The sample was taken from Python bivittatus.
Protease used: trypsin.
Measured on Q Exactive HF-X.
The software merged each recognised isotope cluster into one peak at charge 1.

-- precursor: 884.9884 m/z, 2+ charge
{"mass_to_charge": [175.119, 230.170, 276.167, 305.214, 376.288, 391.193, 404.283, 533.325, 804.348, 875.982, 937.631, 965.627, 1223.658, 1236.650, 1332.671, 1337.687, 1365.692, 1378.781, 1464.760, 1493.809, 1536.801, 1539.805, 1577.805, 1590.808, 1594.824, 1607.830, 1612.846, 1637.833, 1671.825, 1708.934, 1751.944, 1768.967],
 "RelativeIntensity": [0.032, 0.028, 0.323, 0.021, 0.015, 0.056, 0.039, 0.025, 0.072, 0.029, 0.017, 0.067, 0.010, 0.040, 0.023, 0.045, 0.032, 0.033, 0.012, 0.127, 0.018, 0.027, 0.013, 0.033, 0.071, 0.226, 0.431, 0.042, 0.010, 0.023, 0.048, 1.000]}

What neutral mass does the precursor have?
1767.962 Da, found by subtracting 1.00728 from the m/z and multiplying the difference by 2.

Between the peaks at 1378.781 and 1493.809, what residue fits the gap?
The step is 115.028; aspartate (D) has residue mass 115.027 and matches it.

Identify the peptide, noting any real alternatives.
  [TMTpro]-VEK[TMTpro]PGSGDDTR, probability 99%

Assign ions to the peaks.
  1768.967 precursor
  276.167 y2
  1493.809 b9
  804.348 y8
  965.627 b3
  391.193 y3
  1236.650 y9
  404.283 b1
  1378.781 b8
  1365.692 y10
  175.119 y1
  875.982 precursor-H2O 2+
  533.325 b2
  305.214 whole tag
  937.631 a3
  376.288 a1

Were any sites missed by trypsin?
None were missed.